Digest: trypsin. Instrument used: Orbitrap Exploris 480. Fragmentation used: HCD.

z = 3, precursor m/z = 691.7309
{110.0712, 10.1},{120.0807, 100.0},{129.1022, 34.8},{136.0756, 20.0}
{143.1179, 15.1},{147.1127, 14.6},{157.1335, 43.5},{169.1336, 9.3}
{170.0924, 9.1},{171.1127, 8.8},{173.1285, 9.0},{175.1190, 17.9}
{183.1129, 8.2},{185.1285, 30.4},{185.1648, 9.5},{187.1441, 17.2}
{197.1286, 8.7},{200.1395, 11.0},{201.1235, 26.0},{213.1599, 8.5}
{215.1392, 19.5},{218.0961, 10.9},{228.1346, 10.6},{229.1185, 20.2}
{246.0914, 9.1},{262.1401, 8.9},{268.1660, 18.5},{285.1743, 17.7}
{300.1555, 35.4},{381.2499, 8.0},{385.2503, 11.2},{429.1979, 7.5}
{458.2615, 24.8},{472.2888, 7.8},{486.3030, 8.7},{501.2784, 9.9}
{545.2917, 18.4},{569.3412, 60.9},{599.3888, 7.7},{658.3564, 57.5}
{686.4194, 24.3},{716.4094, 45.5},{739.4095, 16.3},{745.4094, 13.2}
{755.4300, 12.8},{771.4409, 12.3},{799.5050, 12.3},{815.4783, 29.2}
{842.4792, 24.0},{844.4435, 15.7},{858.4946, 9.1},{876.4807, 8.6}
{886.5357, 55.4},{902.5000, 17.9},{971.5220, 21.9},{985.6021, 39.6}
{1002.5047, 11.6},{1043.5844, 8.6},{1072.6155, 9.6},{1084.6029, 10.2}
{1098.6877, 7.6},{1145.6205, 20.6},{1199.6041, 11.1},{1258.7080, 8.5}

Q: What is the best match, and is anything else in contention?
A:
1. KLLEN[Deamidated]GVFVSGIVFPTVPR (probable)

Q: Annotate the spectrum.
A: F immonium (120.08), b3-H2O++ (169.13), y1 (175.12), y4-NH3++ (228.13), y5++ (285.17), y4 (472.29), y5 (569.34), y6 (716.41), b7 (755.43), y7 (815.48), b8 (902.50), y10 (1072.62), b11 (1145.62), b12 (1258.71)

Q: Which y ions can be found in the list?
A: y1, y4, y5, y6, y7 and y10.

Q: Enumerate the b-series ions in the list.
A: b7, b8, b11 and b12.

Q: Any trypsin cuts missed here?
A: 1 missed: after K1.